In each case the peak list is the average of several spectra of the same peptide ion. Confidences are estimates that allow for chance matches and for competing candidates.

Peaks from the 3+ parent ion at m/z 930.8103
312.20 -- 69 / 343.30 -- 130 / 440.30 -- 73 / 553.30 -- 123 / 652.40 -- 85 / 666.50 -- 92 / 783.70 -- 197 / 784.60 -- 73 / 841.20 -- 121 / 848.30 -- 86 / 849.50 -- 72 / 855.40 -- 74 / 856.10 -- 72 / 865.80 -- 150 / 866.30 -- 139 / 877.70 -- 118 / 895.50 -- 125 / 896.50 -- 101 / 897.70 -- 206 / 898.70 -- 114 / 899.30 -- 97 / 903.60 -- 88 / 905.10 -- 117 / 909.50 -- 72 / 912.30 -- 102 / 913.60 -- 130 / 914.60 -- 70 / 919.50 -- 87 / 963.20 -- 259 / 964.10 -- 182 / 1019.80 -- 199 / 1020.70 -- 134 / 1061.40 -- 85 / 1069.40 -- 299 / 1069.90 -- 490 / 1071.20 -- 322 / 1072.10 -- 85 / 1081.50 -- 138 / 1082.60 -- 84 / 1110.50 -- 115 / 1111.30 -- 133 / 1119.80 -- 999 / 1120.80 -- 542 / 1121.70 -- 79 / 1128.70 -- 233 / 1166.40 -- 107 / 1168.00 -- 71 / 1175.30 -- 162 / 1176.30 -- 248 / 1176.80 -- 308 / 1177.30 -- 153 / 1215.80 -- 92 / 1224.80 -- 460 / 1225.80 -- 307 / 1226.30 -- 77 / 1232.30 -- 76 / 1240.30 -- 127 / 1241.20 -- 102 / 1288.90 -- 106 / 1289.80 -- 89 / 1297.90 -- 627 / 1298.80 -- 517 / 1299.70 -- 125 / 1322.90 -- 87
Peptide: PVDQIVTLMLDHMTDTSNISHVPVK [0.99]
Mods: none | Cleavages seen: 15 of 24 | Source protein: Triokinase/FMN cyclase (Tkfc, Q4KLZ6) | Order taken from the database: P1-V2, H12-D15, T16-I19, S20-H21, P23-V24
Peak identities:
312.20 -- 69 = b3 / 343.30 -- 130 = y3 / 440.30 -- 73 = b4 / 553.30 -- 123 = b5 / 652.40 -- 85 = b6 / 666.50 -- 92 = y6 / 783.70 -- 197 = y14 2+ / 784.60 -- 73 = ? / 841.20 -- 121 = y15 2+ / 848.30 -- 86 = ? / 849.50 -- 72 = ? / 855.40 -- 74 = b15 2+ / 856.10 -- 72 = ? / 865.80 -- 150 = y23 3+ / 866.30 -- 139 = ? / 877.70 -- 118 = ? / 895.50 -- 125 = ? / 896.50 -- 101 = ? / 897.70 -- 206 = y16 2+ / 898.70 -- 114 = ? / 899.30 -- 97 = ? / 903.60 -- 88 = ? / 905.10 -- 117 = ? / 909.50 -- 72 = ? / 912.30 -- 102 = ? / 913.60 -- 130 = ? / 914.60 -- 70 = ? / 919.50 -- 87 = ? / 963.20 -- 259 = y17 2+ / 964.10 -- 182 = ? / 1019.80 -- 199 = y18 2+ / 1020.70 -- 134 = ? / 1061.40 -- 85 = ? / 1069.40 -- 299 = ? / 1069.90 -- 490 = y19 2+ / 1071.20 -- 322 = ? / 1072.10 -- 85 = ? / 1081.50 -- 138 = y10 / 1082.60 -- 84 = y10 isotope / 1110.50 -- 115 = ? / 1111.30 -- 133 = ? / 1119.80 -- 999 = y20 2+ / 1120.80 -- 542 = ? / 1121.70 -- 79 = ? / 1128.70 -- 233 = ? / 1166.40 -- 107 = ? / 1168.00 -- 71 = ? / 1175.30 -- 162 = b21 2+ / 1176.30 -- 248 = y21 2+ / 1176.80 -- 308 = ? / 1177.30 -- 153 = ? / 1215.80 -- 92 = b22-H2O 2+ / 1224.80 -- 460 = b22 2+ / 1225.80 -- 307 = ? / 1226.30 -- 77 = ? / 1232.30 -- 76 = ? / 1240.30 -- 127 = y22 2+ / 1241.20 -- 102 = ? / 1288.90 -- 106 = ? / 1289.80 -- 89 = ? / 1297.90 -- 627 = y23 2+ / 1298.80 -- 517 = ? / 1299.70 -- 125 = ? / 1322.90 -- 87 = b24 2+

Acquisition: Species of origin: Rattus norvegicus. The method of fragmentation was CID. Fragments were measured at unit resolution, so match them within 0.5 m/z.